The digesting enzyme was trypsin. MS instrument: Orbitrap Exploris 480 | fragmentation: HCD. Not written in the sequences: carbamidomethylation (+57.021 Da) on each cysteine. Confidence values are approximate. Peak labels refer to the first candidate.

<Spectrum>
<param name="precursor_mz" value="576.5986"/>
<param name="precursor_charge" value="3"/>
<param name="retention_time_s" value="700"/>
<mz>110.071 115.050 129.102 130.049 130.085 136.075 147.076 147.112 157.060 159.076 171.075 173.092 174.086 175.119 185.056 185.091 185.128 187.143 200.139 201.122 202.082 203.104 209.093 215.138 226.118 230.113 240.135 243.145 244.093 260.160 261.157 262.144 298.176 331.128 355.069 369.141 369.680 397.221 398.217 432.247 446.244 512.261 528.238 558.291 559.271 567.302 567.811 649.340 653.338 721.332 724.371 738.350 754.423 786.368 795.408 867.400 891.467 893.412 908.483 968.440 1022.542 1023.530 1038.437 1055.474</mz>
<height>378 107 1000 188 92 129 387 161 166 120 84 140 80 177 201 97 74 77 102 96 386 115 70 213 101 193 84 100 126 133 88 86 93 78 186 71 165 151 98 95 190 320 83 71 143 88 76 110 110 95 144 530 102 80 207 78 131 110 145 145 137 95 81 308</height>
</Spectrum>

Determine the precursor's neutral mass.
1726.774 Da, found by subtracting 1.00728 from the m/z and multiplying the difference by 3.

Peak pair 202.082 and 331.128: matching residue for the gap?
The separation is 129.046, consistent with glutamate (E) at residue mass 129.043.

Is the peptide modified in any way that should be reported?
No reportable modification.

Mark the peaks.
110.071 (imm(H)) | 129.102 (y1-H2O) | 130.085 (y1-NH3) | 147.112 (y1) | 174.086 (a2) | 185.056 (b2-NH3) | 202.082 (b2) | 230.113 (int(TGA)) | 243.145 (y2-H2O) | 261.157 (y2) | 331.128 (b3) | 369.680 (y6²⁺) | 398.217 (y3) | 512.261 (y4) | 528.238 (y9²⁺) | 721.332 (y6-NH3) | 738.350 (y6) | 867.400 (y7) | 968.440 (y8) | 1038.437 (y9-NH3) | 1055.474 (y9)

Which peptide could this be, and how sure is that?
SNETGAISTEPENHNK (very strong)